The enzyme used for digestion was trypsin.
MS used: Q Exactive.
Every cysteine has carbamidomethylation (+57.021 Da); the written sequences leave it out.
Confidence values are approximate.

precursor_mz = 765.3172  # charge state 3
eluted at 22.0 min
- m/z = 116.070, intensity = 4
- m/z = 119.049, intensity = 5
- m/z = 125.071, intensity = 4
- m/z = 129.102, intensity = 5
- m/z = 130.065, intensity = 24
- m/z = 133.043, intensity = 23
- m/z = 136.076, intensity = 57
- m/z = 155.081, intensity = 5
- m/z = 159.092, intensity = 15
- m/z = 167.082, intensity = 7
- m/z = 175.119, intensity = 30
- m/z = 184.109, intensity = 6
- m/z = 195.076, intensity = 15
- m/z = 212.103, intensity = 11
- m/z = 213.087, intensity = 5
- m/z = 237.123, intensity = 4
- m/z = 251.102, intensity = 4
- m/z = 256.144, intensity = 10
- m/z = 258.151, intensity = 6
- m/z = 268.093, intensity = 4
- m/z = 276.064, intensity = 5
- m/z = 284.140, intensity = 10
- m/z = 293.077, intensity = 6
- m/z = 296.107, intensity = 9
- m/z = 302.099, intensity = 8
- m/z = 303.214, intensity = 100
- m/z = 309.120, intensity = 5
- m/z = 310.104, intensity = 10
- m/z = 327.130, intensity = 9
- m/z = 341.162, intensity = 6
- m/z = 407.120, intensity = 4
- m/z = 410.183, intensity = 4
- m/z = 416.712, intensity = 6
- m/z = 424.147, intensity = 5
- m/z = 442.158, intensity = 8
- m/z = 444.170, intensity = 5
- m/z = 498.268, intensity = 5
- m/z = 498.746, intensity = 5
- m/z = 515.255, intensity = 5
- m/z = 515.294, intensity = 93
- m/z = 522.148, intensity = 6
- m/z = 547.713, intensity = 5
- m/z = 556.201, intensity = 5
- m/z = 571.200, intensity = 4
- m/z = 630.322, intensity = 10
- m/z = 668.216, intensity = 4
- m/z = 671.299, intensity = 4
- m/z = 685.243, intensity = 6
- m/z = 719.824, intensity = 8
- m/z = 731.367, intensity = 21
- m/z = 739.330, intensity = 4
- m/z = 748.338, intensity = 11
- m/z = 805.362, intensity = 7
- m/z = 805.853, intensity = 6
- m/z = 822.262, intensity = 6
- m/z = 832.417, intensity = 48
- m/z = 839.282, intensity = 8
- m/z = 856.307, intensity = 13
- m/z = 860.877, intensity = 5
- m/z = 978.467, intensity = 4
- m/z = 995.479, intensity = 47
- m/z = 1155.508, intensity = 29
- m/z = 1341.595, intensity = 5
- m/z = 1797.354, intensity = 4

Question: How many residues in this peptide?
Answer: 19 residues long.

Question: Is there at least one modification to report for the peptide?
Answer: No, there is none to report.

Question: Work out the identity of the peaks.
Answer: 175.119 y1 +R, 303.214 y2 +K, 515.294 y4 +PD, 258.151 y4++, 630.322 y5 +D, 731.367 y6 +T, 832.417 y7 +T, 416.712 y7++, 995.479 y8 +Y, 1155.508 y9 +C, 1341.595 y10 +W, 671.299 y10++, 719.824 y11++ +P, 748.338 y12++ +G, 805.362 y13++ +N, 212.103 b2 +NP, 327.130 b3 +D, 556.201 b5 +ND, 685.243 b6 +E, 856.307 b8 +NG, 498.268 y4-NH3, 739.330 y12-H2O++, 860.877 y14-H2O++, 195.076 b2-NH3, 309.120 b3-H2O, 310.104 b3-NH3, 424.147 b4-NH3, 668.216 b6-NH3, 839.282 b8-NH3, 184.109 a2, 155.081 internal-GP, 213.087 internal-PD, 256.144 internal-PW-CO, 284.140 internal-PW, 341.162 internal-GPW, 442.158 internal-PDND, 444.170 internal-PWC, 571.200 internal-PDNDE, 133.043 imm. C(cam), 136.076 imm. Y, 159.092 imm. W

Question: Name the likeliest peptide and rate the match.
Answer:
  NPDNDENGPWCYTTDPDKR - 99%

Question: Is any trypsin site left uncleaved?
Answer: After K18; 1 in total.

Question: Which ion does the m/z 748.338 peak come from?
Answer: The identity of the m/z 748.338 peak is y12++: the last 12 residues (GPWCYTTDPDKR), charge 2+.

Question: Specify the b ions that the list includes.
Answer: b2, b3, b5, b6 and b8.